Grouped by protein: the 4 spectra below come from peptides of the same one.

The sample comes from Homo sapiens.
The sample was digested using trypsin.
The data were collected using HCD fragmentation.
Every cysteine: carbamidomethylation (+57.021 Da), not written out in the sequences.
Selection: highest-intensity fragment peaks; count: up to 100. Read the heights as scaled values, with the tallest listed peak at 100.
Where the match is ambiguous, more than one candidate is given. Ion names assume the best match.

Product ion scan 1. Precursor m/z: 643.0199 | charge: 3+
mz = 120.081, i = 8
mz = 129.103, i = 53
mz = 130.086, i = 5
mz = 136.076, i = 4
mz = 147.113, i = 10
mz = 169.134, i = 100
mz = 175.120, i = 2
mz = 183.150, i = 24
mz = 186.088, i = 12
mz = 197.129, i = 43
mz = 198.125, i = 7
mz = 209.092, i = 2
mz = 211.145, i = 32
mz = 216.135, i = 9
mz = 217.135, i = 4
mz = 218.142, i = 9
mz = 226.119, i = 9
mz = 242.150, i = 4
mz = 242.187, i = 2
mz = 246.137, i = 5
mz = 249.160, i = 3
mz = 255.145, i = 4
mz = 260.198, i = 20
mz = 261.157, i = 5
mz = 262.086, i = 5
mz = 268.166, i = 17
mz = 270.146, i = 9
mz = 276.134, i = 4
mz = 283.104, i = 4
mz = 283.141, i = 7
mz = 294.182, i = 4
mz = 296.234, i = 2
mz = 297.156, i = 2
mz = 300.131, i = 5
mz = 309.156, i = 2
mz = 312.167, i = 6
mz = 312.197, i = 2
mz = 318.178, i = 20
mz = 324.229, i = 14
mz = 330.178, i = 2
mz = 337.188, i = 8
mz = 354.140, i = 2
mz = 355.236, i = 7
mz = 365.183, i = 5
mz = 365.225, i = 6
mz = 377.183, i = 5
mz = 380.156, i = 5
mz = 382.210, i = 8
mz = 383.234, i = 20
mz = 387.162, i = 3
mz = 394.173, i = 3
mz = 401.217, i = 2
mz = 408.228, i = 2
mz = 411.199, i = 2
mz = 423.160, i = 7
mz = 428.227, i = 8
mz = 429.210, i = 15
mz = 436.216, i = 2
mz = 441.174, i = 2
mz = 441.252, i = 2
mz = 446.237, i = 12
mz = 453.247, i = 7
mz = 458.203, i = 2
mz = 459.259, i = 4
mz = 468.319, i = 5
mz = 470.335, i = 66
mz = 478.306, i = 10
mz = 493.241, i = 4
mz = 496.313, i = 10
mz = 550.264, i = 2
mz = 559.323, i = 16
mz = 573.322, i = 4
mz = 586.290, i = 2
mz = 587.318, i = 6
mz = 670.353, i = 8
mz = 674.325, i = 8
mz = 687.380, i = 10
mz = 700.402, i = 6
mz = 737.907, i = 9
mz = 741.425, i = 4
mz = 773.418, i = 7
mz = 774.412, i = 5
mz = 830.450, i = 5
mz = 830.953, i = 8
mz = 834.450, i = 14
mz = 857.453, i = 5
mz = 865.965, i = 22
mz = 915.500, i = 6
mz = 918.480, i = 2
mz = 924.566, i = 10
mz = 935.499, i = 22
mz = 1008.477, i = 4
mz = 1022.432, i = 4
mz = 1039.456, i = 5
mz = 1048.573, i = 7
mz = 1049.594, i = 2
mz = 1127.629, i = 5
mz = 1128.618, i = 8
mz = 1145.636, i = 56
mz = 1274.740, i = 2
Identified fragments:
147.11 y1+ +K
261.16 y2+ +N
318.18 y3+ +G
446.24 y4+ +Q
559.32 y5+ +I
687.38 y6+ +Q
834.45 y7+ +F
935.50 y8+ +T
1048.57 y9+ +L
1145.64 y10+ +P
573.32 y10++
737.91 y14++
773.42 y15++ +A
830.45 y16++ +N
865.97 y17++ +A
915.50 y18++ +V
197.13 b2+ +PV
268.17 b3+ +A
382.21 b4+ +N
453.25 b5+ +A
129.10 y1-H2O+
130.09 y1-NH3+
428.23 y4-H2O+
429.21 y4-NH3+
670.35 y6-NH3+
1127.63 y10-H2O+
1128.62 y10-NH3+
857.45 y17-NH3++
365.18 b4-NH3+
436.22 b5-NH3+
493.24 b6-NH3+
550.26 b7-NH3+
169.13 a2+
183.15 int. PL-CO
186.09 int. AN
198.13 int. SK-H2O
211.15 int. PL
216.14 int. SK
242.15 int. QI
276.13 int. FQ
300.13 int. QGN
330.18 int. GGSK
377.18 int. TFQ
459.26 int. PLTF
587.32 int. PLTFQ
700.40 int. PLTFQI
120.08 Imm-F
830.95 y16++ 13C
Top candidate: PVANAGGSKPLTFQIQGNK (99%)

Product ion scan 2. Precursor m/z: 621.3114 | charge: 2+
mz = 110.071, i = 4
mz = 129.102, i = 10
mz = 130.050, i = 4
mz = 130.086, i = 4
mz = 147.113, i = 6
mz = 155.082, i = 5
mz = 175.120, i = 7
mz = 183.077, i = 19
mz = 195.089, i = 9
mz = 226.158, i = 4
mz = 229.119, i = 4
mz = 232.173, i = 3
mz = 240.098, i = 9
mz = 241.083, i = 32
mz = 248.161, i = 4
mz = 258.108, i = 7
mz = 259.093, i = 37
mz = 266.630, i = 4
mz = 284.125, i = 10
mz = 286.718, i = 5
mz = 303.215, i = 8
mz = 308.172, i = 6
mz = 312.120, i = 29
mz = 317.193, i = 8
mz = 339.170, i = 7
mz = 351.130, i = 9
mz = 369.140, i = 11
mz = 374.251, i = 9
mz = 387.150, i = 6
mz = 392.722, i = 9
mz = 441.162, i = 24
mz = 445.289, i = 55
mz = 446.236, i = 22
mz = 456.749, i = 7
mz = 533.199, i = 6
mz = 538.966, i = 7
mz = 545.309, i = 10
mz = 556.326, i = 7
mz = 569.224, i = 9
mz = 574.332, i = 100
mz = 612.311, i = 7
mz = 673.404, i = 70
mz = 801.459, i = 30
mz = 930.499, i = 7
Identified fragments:
147.11 y1+ +K
303.22 y2+ +R
374.25 y3+ +A
445.29 y4+ +A
574.33 y5+ +E
673.40 y6+ +V
801.46 y7+ +Q
930.50 y8+ +E
183.08 b2+ +(pyro)-QA
312.12 b3+ +E
441.16 b4+ +E
569.22 b5+ +Q
129.10 y1-H2O+
130.09 y1-NH3+
556.33 y5-H2O+
392.72 y7-NH3++
456.75 y8-H2O++
155.08 a2+
284.13 a3+
612.31 p-H2O++
229.12 int. VE
240.10 int. EQ-H2O
241.08 int. EE-H2O
258.11 int. EQ
259.09 int. EE
369.14 int. EEQ-H2O
387.15 int. EEQ
Top candidate: (pyro)-QAEEQVEAARK (99%)

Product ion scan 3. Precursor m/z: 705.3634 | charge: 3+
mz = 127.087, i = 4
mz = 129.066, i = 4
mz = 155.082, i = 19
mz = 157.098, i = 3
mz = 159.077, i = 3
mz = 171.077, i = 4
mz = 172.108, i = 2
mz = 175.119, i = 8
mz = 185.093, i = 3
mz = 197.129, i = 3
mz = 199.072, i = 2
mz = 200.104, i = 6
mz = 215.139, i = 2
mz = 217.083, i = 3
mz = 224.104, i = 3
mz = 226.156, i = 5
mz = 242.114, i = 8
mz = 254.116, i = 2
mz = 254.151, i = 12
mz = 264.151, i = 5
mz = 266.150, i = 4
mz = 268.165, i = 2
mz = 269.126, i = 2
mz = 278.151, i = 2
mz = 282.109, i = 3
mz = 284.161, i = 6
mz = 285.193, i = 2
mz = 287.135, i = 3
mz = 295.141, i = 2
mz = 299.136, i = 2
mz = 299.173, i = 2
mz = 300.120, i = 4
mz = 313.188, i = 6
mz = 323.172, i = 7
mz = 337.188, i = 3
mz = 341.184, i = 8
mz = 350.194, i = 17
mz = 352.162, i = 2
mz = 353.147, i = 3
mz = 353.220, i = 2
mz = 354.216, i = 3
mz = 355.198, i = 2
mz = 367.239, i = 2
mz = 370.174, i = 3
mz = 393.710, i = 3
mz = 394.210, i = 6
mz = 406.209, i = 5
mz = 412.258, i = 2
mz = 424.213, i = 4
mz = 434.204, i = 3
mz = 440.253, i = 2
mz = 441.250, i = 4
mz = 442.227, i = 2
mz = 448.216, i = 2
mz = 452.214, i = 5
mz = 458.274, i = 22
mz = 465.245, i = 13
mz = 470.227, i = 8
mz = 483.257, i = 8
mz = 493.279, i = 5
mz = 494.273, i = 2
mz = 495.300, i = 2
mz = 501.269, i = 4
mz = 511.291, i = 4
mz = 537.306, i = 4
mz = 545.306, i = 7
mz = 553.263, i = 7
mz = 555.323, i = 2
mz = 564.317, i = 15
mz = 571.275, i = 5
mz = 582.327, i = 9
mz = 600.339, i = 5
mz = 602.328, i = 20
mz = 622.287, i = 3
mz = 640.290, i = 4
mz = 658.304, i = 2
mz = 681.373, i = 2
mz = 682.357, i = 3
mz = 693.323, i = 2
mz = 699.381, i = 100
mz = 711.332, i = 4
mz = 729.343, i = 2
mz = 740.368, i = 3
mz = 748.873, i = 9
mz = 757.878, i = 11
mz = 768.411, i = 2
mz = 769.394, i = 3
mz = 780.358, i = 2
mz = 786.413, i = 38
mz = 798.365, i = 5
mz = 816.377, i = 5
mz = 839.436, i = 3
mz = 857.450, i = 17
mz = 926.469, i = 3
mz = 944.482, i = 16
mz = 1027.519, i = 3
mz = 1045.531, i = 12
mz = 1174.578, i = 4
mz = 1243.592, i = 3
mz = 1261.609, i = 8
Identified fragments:
175.12 y1+ +R
458.27 y4+ +PSV
545.31 y5+ +S
602.33 y6+ +G
699.38 y7+ +P
350.19 y7++
786.41 y8+ +S
393.71 y8++
857.45 y9+ +A
944.48 y10+ +S
1045.53 y11+ +T
1174.58 y12+ +E
1261.61 y13+ +S
757.88 y16++ +PGV
129.07 b2+ +GA
200.10 b3+ +A
287.14 b4+ +S
501.27 b6+ +TL
600.34 b7+ +V
441.25 y4-NH3+
264.15 y5-H2O++
681.37 y7-H2O+
682.36 y7-NH3+
839.44 y9-H2O+
926.47 y10-H2O+
1027.52 y11-H2O+
1243.59 y13-H2O+
748.87 y16-H2O++
269.13 b4-H2O+
370.17 b5-H2O+
483.26 b6-H2O+
582.33 b7-H2O+
172.11 a3+
127.09 int. PG-CO
155.08 int. PG
157.10 int. GV
159.08 int. AS
185.09 int. SP
197.13 int. VP
199.07 int. SE-H2O
215.14 int. TL
217.08 int. SE
224.10 int. SPG-H2O
242.11 int. SPG
254.15 int. VPG
266.15 int. PSV-H2O
284.16 int. PSV
341.18 int. PGVS
353.22 int. VPGV
470.23 int. PGVSE
571.28 int. PGVSET
Top candidate: GAASTLVPGVSETSASPGSPSVR (99%)

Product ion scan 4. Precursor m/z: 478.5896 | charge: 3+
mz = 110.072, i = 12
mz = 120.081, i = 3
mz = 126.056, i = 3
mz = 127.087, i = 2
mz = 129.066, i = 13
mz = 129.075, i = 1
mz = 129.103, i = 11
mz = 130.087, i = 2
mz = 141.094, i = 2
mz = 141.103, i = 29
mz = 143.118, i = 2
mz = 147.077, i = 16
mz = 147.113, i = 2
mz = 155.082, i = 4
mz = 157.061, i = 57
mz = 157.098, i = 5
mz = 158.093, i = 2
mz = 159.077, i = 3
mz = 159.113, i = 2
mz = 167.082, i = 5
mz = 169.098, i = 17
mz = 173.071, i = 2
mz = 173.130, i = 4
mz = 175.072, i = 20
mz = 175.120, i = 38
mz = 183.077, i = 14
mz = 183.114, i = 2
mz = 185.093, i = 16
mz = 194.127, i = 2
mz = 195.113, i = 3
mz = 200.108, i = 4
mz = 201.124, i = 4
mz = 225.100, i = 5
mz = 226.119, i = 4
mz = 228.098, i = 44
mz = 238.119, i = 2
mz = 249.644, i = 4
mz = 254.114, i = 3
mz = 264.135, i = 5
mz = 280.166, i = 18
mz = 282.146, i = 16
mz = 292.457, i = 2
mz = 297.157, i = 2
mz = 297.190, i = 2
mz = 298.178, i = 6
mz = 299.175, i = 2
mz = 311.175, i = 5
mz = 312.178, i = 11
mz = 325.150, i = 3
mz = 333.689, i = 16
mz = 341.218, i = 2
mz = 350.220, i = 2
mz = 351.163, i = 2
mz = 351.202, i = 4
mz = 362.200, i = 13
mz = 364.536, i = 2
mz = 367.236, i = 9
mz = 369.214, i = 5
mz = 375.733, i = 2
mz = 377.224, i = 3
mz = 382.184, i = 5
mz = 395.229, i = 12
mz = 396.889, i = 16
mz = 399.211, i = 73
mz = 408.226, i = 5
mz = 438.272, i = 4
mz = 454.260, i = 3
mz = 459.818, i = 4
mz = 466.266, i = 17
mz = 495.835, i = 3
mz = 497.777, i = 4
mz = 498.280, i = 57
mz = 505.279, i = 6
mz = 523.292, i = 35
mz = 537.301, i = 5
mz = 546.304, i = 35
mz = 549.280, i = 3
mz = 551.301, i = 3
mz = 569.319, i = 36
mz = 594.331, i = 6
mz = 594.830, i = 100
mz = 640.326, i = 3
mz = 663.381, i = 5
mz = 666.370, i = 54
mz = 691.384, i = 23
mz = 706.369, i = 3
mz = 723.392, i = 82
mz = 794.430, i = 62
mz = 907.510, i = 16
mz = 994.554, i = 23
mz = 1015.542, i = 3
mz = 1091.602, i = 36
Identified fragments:
175.12 y1+ +R
312.18 y2+ +H
399.21 y3+ +S
200.11 y3++
498.28 y4+ +V
249.64 y4++
569.32 y5+ +A
666.37 y6+ +P
333.69 y6++
723.39 y7+ +G
362.20 y7++
794.43 y8+ +A
907.51 y9+ +L
454.26 y9++
994.55 y10+ +S
497.78 y10++
1091.60 y11+ +P
546.30 y11++
594.83 y12++ +P
396.89 y12+++
175.07 b2+ +SS
640.33 b7+
158.09 y1-NH3+
382.18 y3-NH3+
551.30 y5-H2O+
706.37 y7-NH3+
537.30 y11-H2O++
157.06 b2-H2O+
228.10 b3-H2O+
325.15 b4-H2O+
147.08 a2+
127.09 int. GP-CO
129.07 int. AG
141.10 int. AP-CO
155.08 int. GP
157.10 int. PS-CO
159.08 int. SA
167.08 int. PS-H2O
169.10 int. AP
173.13 int. SL-CO
183.11 int. SL-H2O
185.09 int. PS
195.11 int. PP
201.12 int. SL
225.10 int. SH
226.12 int. AGP
264.14 int. PPS-H2O
280.17 int. PSL-H2O
282.15 int. PPS
297.16 int. AGPA
298.18 int. PSL
369.21 int. PSLA
395.23 int. PPSL
466.27 int. PPSLA
523.29 int. PPSLAG
110.07 Imm-H
Top candidate: SSAPPSLAGPAVSHR (99%)

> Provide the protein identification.
Helicase SRCAP (SRCAP, Q6ZRS2).